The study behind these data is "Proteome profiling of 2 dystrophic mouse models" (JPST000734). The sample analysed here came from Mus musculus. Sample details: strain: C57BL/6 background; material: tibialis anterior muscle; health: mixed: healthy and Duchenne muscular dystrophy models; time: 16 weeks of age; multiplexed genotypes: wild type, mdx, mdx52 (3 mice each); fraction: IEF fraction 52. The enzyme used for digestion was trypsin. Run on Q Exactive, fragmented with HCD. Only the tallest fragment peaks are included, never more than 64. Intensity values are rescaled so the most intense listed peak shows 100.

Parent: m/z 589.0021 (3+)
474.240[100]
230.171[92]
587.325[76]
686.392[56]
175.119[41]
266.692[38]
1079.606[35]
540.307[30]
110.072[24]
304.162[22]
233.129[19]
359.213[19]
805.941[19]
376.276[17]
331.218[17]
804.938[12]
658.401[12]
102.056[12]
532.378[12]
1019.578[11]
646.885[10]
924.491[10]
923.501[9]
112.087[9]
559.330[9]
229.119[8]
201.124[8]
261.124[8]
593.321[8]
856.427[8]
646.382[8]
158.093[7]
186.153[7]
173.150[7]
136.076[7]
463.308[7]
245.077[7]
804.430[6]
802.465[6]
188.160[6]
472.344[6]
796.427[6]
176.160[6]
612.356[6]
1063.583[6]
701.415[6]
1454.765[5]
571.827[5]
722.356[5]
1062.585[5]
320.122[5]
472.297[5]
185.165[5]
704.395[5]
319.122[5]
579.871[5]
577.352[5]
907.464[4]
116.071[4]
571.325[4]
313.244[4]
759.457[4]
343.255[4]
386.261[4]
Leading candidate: [TMT6plex]-EDLVPYTGEK[TMT6plex]R (prob. 0.99)
Mods: a TMT 6/10/11-plex tag on the N-terminus and a TMT 6/10/11-plex tag on K10; Elemental formula: C73[13C]8H131N17[15N]2O24; Theoretical neutral mass: 1763.9823 Da; Error: +1.2 ppm; Explained intensity: 68%; Bond coverage: 6 of 10; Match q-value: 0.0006; Protein: Tropomodulin-1 (Tmod1, P49813); Protein positions: 82-92; Taxon: Mus musculus; Observed mass: 1763.984 Da; Order not shown by the fragments: P5-E9
What each peak is: {"102.056": "immonium E", "112.087": "immonium R-NH3", "136.076": "immonium Y", "158.093": "y1-NH3", "175.119": "y1", "201.124": "internal-DL-CO", "229.119": "internal-DL", "230.171": "intact tag", "233.129": "internal-PY-CO", "261.124": "internal-PY", "266.692": "y2++", "359.213": "b1", "474.240": "b2", "532.378": "y2", "540.307": "y7++", "559.330": "a3", "587.325": "b3", "646.382": "y9++", "646.885": "y9++ isotope", "658.401": "a4", "686.392": "b4", "701.415": "y4-NH3", "802.465": "y5-NH3", "1062.585": "y7-NH3", "1063.583": "y7-NH3 isotope", "1079.606": "y7"}